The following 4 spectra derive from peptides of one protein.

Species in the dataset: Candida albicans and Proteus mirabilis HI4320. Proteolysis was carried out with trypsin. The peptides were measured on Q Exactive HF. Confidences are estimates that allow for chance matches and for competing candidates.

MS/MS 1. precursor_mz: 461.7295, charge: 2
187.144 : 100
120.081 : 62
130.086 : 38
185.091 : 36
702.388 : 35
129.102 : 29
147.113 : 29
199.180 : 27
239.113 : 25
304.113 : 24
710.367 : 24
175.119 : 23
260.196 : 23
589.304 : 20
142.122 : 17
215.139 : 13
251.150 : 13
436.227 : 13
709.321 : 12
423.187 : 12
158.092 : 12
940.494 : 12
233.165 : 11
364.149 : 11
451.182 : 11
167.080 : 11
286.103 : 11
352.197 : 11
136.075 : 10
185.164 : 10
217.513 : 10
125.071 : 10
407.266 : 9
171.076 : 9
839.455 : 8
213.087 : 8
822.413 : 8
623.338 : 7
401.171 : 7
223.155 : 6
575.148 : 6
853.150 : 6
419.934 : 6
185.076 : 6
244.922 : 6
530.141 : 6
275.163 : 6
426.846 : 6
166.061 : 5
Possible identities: {"DPSTDFIK": "99%"}
Fragment matches: 120.081 [imm. F], 129.102 [y1-H2O], 130.086 [y1-NH3], 147.113 [y1], 185.091 [a2], 213.087 [b2], 260.196 [y2], 286.103 [internal STD-H2O], 304.113 [internal STD], 364.149 [internal TDF], 401.171 [b4], 407.266 [y3], 451.182 [internal STDF], 623.338 [y5], 710.367 [y6]

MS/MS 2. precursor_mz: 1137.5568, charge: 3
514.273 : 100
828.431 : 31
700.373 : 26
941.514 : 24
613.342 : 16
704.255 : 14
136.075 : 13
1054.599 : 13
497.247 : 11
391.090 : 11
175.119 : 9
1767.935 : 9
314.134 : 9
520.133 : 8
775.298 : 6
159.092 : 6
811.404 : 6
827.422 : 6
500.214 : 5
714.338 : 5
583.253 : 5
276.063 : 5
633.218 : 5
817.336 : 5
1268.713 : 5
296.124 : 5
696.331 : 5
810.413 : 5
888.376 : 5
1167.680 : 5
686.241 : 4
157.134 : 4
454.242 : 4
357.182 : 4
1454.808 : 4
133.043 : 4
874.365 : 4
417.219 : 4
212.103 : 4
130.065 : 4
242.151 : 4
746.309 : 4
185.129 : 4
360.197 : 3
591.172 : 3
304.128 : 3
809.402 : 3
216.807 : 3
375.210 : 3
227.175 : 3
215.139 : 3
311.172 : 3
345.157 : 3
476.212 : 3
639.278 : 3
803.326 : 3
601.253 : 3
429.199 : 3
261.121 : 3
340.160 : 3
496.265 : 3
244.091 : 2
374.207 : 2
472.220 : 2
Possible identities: {"AIC(+57.02)DDEIAVTYGTAYPSEWTLLLQSVPGGQR": "99%"}
Fragment matches: 133.043 [imm. C(cam)], 136.075 [imm. Y], 157.134 [a2], 159.092 [imm. W], 175.119 [y1], 185.129 [b2], 212.103 [internal PGG], 215.139 [internal TL], 227.175 [internal LL], 242.151 [internal LQ], 261.121 [internal YP], 276.063 [internal C(+57.02)D], 296.124 [internal PSE-H2O], 311.172 [internal VPGG], 314.134 [internal PSE], 340.160 [internal PGGQ], 345.157 [b3], 360.197 [y3], 391.090 [internal C(+57.02)DD], 417.219 [y4], 429.199 [internal DEIA], 497.247 [y5-NH3], 500.214 [internal PSEW], 514.273 [y5], 520.133 [internal C(+57.02)DDE], 613.342 [y6], 686.241 [b6-H2O], 700.373 [y7], 704.255 [b6], 810.413 [y8-H2O], 811.404 [y8-NH3], 817.336 [b7], 828.431 [y8], 888.376 [b8], 941.514 [y9], 1054.599 [y10], 1167.680 [y11], 1454.808 [y13], 1767.935 [y16]

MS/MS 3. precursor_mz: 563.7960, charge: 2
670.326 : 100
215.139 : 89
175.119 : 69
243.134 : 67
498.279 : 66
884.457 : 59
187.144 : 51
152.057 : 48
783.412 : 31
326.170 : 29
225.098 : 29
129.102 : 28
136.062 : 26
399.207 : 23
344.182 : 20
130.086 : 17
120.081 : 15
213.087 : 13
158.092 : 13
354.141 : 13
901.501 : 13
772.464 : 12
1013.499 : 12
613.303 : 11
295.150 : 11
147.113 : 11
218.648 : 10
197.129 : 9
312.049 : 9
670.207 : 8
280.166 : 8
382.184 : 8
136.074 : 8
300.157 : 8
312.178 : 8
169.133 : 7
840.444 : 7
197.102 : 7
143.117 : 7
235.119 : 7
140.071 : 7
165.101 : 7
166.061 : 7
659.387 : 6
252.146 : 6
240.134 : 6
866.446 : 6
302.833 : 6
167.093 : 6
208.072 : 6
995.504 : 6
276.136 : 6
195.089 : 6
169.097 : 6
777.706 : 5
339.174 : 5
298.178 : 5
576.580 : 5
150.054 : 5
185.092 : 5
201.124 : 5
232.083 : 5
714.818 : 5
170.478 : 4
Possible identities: {"IETIGDVSHR": "99%"}
Fragment matches: 158.092 [y1-NH3], 175.119 [y1], 197.102 [internal SH-CO], 215.139 [a2], 225.098 [internal SH], 243.134 [b2], 295.150 [y2-NH3], 312.178 [y2], 326.170 [b3-H2O], 344.182 [b3], 382.184 [y3-NH3], 399.207 [y3], 498.279 [y4], 613.303 [y5], 670.326 [y6], 783.412 [y7], 866.446 [y8-H2O], 884.457 [y8], 1013.499 [y9]

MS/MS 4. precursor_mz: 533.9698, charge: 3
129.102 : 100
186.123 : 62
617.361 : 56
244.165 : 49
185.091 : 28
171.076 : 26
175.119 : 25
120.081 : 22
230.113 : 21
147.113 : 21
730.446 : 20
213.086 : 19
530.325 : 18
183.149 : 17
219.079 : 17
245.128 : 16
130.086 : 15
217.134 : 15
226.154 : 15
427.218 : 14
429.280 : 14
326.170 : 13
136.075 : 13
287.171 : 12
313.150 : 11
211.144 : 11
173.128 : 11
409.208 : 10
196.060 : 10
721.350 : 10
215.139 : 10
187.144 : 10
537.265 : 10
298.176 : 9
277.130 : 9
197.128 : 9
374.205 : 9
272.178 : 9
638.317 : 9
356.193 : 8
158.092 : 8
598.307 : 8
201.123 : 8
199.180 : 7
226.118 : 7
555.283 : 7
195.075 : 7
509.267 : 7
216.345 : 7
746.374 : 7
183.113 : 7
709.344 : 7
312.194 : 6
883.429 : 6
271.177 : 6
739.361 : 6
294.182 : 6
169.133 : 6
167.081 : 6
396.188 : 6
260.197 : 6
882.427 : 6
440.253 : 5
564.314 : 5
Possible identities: {"DPITQTTLISTGKPK": "99%"}
Fragment matches: 129.102 [y1-H2O], 130.086 [y1-NH3], 147.113 [y1], 185.091 [a2], 195.075 [b2-H2O], 213.086 [b2], 226.154 [y2-H2O], 244.165 [y2], 287.171 [internal TGK], 294.182 [internal PIT-H2O], 298.176 [a3], 312.194 [internal PIT], 326.170 [b3], 374.205 [internal STGK], 409.208 [b4-H2O], 427.218 [b4], 429.280 [y4], 440.253 [internal PITQ], 530.325 [y5], 537.265 [b5-H2O], 617.361 [y6], 638.317 [b6-H2O], 730.446 [y7], 739.361 [b7-H2O]

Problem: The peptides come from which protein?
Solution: Signal peptidase I (lepB, B4F048, Proteus mirabilis).

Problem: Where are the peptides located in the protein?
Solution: DPITQTTLISTGKPK (113-127), DPSTDFIK (139-146), AICDDEIAVTYGTAYPSEWTLLLQSVPGGQR (174-204), IETIGDVSHR (229-238).

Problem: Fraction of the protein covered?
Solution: The coverage comes to 64 of 323 residues, or 20%.